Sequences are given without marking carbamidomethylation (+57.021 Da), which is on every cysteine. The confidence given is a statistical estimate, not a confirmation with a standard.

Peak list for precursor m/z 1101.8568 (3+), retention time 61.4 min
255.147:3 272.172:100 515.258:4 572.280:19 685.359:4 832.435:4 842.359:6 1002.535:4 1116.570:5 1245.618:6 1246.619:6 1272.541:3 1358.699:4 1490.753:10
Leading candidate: AMGHPITSDETMGSAQSIMIENGLFLGGADPR
Estimated confidence: 90%
PTMs: none; Elemental formula: C139H223N39O48S3; Precursor mass error: +3.5 ppm; Share of listed intensity explained: 93%; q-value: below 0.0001; Protein match: Glutathione hydrolase proenzyme (CCNA_01035, A0A0H3C5B7); Taxon: Caulobacter vibrioides
Labelled peaks: y2 +PR (272.17) | y5 +GAD (515.26) | y6 +G (572.28) | y7 +L (685.36) | y8 +F (832.44) | y10 +GL (1002.54) | y11 +N (1116.57) | y12 +E (1245.62) | y13 +I (1358.70) | y2-17 (255.15) | b17-18^2 (842.36) | y12 isotope (1246.62)

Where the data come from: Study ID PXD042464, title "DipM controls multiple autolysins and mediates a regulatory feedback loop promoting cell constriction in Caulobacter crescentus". Sample species: Caulobacter vibrioides. Conditions of this sample: strain: NA1000 derivative; material: cells; extract: anti-FLAG co-immunoprecipitation after formaldehyde crosslinking. Digestion: trypsin. The instrument in this experiment was Q Exactive Plus; ions were fragmented by HCD.